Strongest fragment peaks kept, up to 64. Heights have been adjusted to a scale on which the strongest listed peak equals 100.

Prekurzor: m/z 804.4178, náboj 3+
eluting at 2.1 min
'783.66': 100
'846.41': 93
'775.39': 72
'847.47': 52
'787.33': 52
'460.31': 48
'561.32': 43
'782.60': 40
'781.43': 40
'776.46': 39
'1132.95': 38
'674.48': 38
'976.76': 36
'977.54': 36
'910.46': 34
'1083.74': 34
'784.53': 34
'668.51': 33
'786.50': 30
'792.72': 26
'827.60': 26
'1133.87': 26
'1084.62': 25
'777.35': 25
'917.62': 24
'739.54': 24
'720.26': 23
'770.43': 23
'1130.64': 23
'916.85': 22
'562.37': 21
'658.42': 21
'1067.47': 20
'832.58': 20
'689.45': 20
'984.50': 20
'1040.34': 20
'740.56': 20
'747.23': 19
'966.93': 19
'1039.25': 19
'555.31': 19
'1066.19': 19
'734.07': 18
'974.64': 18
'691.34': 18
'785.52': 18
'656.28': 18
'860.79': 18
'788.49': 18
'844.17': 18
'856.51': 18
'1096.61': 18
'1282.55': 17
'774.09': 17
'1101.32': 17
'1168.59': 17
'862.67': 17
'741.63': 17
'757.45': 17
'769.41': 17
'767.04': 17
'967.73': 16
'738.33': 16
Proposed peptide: (+26)-ANEVDLLEEELGNLATLTDVVK 0.80
Precursor neutral mass: 2410.232 Da
Labelled peaks: 460.31: y4, 555.31: b5, 561.32: y5, 562.37: y5 iso1, 674.48: y6, 757.45: y7-H2O, 775.39: y7, 776.46: y7 iso1, 781.43: b7, 783.66: b14^2, 846.41: y8, 847.47: y8 iso1, 910.46: b8, 976.76: b18^2, 1083.74: b20^2, 1130.64: y11, 1132.95: b21^2, 1168.59: b10

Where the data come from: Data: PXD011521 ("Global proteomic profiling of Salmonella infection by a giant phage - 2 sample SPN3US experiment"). Proteins were proteolysed with trypsin. The mass spectrometer used for acquisition was LTQ Orbitrap Velos. Fragment tolerance: 0.5 m/z.